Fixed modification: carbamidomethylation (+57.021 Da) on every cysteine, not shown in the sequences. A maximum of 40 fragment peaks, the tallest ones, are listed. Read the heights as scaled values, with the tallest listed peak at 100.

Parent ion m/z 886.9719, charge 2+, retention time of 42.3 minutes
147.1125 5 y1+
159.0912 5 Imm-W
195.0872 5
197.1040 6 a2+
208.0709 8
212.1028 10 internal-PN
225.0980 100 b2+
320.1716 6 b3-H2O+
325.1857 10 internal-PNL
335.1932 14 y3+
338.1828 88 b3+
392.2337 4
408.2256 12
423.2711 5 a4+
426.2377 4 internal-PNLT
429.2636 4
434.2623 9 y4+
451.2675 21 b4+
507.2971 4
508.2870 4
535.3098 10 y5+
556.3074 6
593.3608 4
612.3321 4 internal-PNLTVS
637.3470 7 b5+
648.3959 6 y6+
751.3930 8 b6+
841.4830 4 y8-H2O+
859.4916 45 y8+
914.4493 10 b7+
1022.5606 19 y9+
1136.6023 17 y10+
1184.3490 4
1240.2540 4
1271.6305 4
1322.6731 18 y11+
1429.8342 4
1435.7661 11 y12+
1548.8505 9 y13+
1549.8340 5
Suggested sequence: SHLLWNYPNLTVSTK (near certain, 99%)
PTMs: none | Calculated mass: 1771.9257 Da | Precursor mass error: +2.0 ppm | Matched intensity: 86% | Cleavages seen: 11 of 14 | Source protein: Translation initiation factor eIF2B subunit gamma (GCD1, P09032)

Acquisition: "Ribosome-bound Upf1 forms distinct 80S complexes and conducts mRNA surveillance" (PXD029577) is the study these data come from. The specimen is from Saccharomyces cerevisiae. The sample: method: Orbitrap Fusion Lumos, C-terminal FLAG tag dataset. Cleavage enzyme: trypsin.